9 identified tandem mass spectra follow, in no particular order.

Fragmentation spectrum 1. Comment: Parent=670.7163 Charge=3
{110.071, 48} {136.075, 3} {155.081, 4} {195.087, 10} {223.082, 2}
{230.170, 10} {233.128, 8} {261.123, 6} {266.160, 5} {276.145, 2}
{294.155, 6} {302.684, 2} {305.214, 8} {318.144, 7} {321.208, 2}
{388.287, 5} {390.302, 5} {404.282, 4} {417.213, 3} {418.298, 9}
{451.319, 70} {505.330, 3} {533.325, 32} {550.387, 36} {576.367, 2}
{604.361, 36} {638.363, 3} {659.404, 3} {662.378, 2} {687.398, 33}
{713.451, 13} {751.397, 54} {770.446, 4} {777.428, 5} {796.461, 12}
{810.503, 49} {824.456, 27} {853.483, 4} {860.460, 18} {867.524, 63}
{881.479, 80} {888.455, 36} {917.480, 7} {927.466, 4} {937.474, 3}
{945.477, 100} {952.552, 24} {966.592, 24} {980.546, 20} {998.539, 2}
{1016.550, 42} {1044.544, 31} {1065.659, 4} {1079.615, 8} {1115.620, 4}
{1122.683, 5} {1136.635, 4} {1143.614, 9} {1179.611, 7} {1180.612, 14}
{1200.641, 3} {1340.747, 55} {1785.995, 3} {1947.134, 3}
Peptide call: [TMTpro]-IDAM[Oxidation]HGVVGPYVK[TMTpro] [very high]
Elemental formula: C79[13C]14H150N18[15N]4O24S | Precursor neutral mass: 2009.127 Da | Order not shown by the fragments: none
Peak labels:
451.319 y1
550.387 y2
713.451 y3
810.503 y4
867.524 y5
966.592 y6
1065.659 y7
1122.683 y8
418.298 b1
533.325 b2
604.361 b3
751.397 b4
888.455 b5
945.477 b6
1044.544 b7
1143.614 b8
1200.641 b9
687.398 b4-CH4SO
824.456 b5-CH4SO
881.479 b6-CH4SO
927.466 b6-H2O
980.546 b7-CH4SO
1079.615 b8-CH4SO
1136.635 b9-CH4SO
390.302 a1
505.330 a2
576.367 a3
860.460 a5
917.480 a6
1016.550 a7
1115.620 a8
155.081 int. GP
195.087 int. HG
233.128 int. PY-CO
261.123 int. PY
294.155 int. HGV
318.144 int. GPY
417.213 int. VGPY
110.071 imm. H
136.075 imm. Y
305.214 whole tag

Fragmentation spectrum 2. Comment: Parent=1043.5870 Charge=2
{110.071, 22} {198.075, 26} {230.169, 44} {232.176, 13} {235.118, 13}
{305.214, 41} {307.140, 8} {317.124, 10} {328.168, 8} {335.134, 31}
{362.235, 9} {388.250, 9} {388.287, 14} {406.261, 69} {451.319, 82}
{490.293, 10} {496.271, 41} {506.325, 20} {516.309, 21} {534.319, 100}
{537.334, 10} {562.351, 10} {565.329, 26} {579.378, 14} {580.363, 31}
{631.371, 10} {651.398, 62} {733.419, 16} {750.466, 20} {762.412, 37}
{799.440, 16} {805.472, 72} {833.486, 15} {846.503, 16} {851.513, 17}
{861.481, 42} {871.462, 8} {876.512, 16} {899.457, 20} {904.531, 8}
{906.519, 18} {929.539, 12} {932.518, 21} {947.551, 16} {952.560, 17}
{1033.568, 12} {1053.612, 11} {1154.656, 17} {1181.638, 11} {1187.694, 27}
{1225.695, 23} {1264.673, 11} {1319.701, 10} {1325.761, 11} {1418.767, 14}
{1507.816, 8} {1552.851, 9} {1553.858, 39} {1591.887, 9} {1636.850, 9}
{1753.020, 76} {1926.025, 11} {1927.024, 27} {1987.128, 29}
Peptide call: [TMTpro]-TQPMVATTTTVAEK[TMTpro] [very high]
Elemental formula: C78[13C]14H158N18[15N]4O29S | Precursor neutral mass: 2085.159 Da | Order not shown by the fragments: none
Peak labels:
451.319 y1
580.363 y2
651.398 y3
750.466 y4
851.513 y5
952.560 y6
1053.612 y7
1154.656 y8
1225.695 y9
1552.851 y12
406.261 b1
534.319 b2
631.371 b3
762.412 b4
861.481 b5
932.518 b6
1033.568 b7
562.351 y2-H2O
516.309 b2-H2O
506.325 a2
833.486 a5
328.168 int. PMV
305.214 whole tag

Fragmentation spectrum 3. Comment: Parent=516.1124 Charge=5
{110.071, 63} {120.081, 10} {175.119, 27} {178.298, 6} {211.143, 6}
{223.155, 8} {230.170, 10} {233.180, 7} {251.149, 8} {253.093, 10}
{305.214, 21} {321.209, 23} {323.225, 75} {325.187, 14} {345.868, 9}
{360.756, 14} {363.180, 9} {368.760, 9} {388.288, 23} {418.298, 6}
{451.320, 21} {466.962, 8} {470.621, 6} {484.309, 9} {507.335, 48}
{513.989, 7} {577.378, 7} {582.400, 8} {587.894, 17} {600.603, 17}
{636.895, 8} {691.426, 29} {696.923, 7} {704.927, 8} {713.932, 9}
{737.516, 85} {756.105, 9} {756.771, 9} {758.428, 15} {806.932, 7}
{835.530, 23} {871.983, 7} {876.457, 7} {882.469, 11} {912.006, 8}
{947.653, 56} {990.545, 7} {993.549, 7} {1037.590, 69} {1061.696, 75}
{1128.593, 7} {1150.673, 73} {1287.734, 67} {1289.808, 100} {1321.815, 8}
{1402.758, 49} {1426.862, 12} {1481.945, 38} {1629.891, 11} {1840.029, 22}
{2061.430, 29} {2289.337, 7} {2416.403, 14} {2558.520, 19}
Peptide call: [TMTpro]-K[TMTpro]PLNIDHLSDDK[TMTpro]LR [very high]
Elemental formula: C96[13C]21H197N25[15N]6O32 | Precursor neutral mass: 2575.526 Da | Order not shown by the fragments: S9-D10
Peak labels:
175.119 y1
360.756 y3^2
835.530 y4
1037.590 y6
1150.673 y7
1287.734 y8
1402.758 y9
758.428 y10^2
1629.891 y11
871.983 y12^2
1840.029 y13
737.516 b1
947.653 b3
1061.696 b4
587.894 b5^2
1289.808 b6
1426.862 b7
713.932 b7^2
513.989 b8^3
2289.337 b12
806.932 y11-NH3^2
912.006 y13-NH3^2
636.895 b6-NH3^2
704.927 b7-H2O^2
211.143 int. PL
223.155 int. HL-CO
251.149 int. HL
253.093 int. DH
325.187 int. PLN
110.071 imm. H
305.214 whole tag

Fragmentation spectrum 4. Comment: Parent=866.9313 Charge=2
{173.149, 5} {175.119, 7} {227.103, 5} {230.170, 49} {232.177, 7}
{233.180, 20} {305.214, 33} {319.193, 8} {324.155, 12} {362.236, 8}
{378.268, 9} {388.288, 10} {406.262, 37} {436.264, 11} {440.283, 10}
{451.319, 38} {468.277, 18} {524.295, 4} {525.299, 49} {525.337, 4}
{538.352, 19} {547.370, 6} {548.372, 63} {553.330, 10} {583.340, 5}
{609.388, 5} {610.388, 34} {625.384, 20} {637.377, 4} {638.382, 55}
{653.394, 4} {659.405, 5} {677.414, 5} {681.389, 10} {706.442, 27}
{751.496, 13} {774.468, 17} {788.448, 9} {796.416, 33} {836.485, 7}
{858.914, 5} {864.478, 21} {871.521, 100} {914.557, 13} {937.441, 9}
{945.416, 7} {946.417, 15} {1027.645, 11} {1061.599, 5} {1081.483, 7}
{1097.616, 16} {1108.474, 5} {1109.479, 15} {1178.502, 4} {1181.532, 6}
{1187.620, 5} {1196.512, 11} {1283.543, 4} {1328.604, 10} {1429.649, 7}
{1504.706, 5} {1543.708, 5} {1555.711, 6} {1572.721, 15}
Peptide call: [+304.2071]-TFQDC[+45.9877]YSSK[+304.2071] [high]
Precursor neutral mass: 1731.848 Da
Peak labels:
451.319 y1
538.352 y2
625.384 y3
788.448 y4
937.441 y5
406.262 b1
553.330 b2
681.389 b3
796.416 b4
945.416 b5
1108.474 b6
378.268 a1
525.337 a2
653.394 a3
305.214 whole tag

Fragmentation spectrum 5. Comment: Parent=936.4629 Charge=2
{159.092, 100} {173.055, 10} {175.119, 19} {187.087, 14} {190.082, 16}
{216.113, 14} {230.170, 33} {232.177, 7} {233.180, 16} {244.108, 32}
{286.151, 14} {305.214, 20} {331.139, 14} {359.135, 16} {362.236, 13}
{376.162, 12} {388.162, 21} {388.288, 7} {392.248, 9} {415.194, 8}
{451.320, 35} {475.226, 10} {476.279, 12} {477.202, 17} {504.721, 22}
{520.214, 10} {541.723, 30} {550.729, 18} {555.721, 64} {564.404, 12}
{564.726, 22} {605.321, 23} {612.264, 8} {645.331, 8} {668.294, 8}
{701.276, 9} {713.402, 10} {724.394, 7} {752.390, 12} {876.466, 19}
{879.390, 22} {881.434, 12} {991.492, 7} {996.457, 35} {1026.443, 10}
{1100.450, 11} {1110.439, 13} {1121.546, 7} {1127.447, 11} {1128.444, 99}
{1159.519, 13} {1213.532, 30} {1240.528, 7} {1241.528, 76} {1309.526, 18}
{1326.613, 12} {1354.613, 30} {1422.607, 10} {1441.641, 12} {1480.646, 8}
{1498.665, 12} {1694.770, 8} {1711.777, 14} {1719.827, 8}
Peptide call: [+304.2071]-GNEFEDYC[+45.9877]LK[+304.2071] [high]
Precursor neutral mass: 1870.911 Da
Peak labels:
451.320 y1
564.404 y2
713.402 y3
876.466 y4
991.492 y5
362.236 b1
476.279 b2
605.321 b3
752.390 b4
881.434 b5
996.457 b6
1159.519 b7
724.394 a4
305.214 whole tag

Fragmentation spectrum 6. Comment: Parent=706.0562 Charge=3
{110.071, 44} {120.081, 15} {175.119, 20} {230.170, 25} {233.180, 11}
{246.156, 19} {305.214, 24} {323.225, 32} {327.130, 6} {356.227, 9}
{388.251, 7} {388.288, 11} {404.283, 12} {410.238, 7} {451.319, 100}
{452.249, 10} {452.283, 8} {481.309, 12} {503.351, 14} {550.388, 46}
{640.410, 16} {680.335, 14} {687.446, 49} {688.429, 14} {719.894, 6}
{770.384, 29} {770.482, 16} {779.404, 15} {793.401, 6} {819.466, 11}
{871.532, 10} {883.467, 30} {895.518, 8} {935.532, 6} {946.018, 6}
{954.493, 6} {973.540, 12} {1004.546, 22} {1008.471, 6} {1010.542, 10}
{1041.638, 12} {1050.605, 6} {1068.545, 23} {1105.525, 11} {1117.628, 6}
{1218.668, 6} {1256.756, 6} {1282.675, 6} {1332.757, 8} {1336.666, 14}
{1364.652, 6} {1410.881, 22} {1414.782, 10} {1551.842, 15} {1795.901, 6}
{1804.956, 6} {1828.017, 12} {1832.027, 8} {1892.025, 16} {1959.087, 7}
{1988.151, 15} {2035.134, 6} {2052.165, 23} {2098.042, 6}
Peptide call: [TMTpro]-M[Oxidation]FGNLQGLTM[Oxidation]HVK[TMTpro] [very high]
Elemental formula: C81[13C]14H156N20[15N]4O25S2 | Precursor neutral mass: 2115.147 Da | Order not shown by the fragments: F2-N4, Q6-G7
Peak labels:
451.319 y1
550.388 y2
687.446 y3
935.532 y5
452.249 b1
770.384 b4
883.467 b5
1068.545 b7
1282.675 b9
770.482 y4-CH4SO
871.532 y5-CH4SO
1041.638 y7-CH4SO
819.466 b5-CH4SO
1004.546 b7-CH4SO
1117.628 b8-CH4SO
110.071 imm. H
120.081 imm. F
305.214 whole tag

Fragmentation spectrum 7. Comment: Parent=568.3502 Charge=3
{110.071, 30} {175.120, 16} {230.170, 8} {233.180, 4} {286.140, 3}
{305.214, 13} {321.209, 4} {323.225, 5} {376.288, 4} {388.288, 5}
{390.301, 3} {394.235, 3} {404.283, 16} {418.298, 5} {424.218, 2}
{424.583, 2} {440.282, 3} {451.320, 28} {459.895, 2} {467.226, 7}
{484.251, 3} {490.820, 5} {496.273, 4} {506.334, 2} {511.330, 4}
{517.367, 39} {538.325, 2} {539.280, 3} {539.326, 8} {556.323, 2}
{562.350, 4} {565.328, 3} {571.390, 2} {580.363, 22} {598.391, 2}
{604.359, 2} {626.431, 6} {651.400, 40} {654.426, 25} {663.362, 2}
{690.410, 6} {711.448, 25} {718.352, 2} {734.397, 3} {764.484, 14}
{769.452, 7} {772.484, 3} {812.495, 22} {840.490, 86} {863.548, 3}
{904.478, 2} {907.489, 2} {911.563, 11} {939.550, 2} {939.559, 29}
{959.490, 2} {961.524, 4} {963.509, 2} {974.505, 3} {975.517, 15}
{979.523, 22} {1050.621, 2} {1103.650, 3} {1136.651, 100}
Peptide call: [TMTpro]-VLHGEVIAEK[TMTpro] [very high]
Elemental formula: C65[13C]14H133N15[15N]4O21 | Precursor neutral mass: 1702.029 Da | Order not shown by the fragments: none
Peak labels:
451.320 y1
580.363 y2
651.400 y3
764.484 y4
863.548 y5
404.283 b1
517.367 b2
654.426 b3
711.448 b4
840.490 b5
939.559 b6
562.350 y2-H2O
376.288 a1
626.431 a3
812.495 a5
911.563 a6
286.140 int. GEV
110.071 imm. H
305.214 whole tag

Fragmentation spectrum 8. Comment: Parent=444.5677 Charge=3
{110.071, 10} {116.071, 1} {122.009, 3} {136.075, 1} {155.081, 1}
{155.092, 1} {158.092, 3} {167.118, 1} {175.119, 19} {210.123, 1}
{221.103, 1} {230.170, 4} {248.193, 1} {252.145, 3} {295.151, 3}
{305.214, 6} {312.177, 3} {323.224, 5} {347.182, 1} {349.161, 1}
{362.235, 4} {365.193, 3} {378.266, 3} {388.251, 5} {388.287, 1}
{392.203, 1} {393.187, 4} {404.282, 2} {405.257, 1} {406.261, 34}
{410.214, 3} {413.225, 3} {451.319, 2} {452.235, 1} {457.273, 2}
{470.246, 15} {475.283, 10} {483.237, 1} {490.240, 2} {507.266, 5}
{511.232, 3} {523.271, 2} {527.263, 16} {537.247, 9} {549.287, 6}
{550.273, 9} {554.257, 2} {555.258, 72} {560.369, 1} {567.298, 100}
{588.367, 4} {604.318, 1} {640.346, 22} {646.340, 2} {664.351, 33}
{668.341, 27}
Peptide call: [+304.2071]-TC[+45.9877]LPPGTHR [high]
Precursor neutral mass: 1330.681 Da
Peak labels:
175.119 y1
312.177 y2
413.225 y3
470.246 y4
567.298 y5
664.351 y6
406.261 b1
555.258 b2
668.341 b3
158.092 y1-NH3
295.151 y2-NH3
452.235 y4-H2O
549.287 y5-H2O
550.273 y5-NH3
646.340 y6-H2O
537.247 b2-H2O
378.266 a1
527.263 a2
640.346 a3
155.081 int. PG
393.187 int. PGTH
490.240 int. PPGTH
110.071 imm. H
305.214 whole tag

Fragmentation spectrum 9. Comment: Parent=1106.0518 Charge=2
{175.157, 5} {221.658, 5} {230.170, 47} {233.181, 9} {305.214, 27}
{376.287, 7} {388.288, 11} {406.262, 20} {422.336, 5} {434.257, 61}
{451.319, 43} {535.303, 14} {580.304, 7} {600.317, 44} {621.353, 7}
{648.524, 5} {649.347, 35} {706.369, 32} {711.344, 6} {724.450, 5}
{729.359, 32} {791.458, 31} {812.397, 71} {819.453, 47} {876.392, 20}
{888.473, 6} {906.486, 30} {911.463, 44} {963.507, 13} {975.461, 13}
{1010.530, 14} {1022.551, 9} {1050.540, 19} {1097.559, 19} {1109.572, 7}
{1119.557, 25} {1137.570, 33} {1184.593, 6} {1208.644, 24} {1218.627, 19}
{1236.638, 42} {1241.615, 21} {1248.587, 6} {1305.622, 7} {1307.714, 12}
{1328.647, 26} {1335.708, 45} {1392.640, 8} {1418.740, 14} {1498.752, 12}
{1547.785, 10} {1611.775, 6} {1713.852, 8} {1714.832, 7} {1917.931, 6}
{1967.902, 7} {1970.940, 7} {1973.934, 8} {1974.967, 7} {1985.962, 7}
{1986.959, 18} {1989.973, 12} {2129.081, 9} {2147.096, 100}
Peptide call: [+304.2071]-ETNGLSGSSVVM[+15.9949]EC[+45.9877]K[+304.2071] [high]
Precursor neutral mass: 2210.089 Da
Peak labels:
451.319 y1
600.317 y2
729.359 y3
876.392 y4
975.461 y5
1248.587 y8
1305.622 y9
1392.640 y10
434.257 b1
535.303 b2
649.347 b3
706.369 b4
819.453 b5
906.486 b6
963.507 b7
1050.540 b8
1137.570 b9
1236.638 b10
1335.708 b11
1611.775 b13
711.344 y3-H2O
812.397 y4-CH4SO
911.463 y5-CH4SO
1010.530 y6-CH4SO
1097.559 y7-CH4SO
1184.593 y8-CH4SO
1241.615 y9-CH4SO
1328.647 y10-CH4SO
1498.752 y12-CH4SO
1713.852 y14-CH4SO
888.473 b6-H2O
1119.557 b9-H2O
1218.627 b10-H2O
1418.740 b12-CH4SO
1547.785 b13-CH4SO
406.262 a1
621.353 a3
791.458 a5
1109.572 a9
1208.644 a10
1307.714 a11
305.214 whole tag

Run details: The analysed material came from Mus musculus. The digest was prepared with trypsin. Spectra were acquired on Orbitrap Fusion Lumos.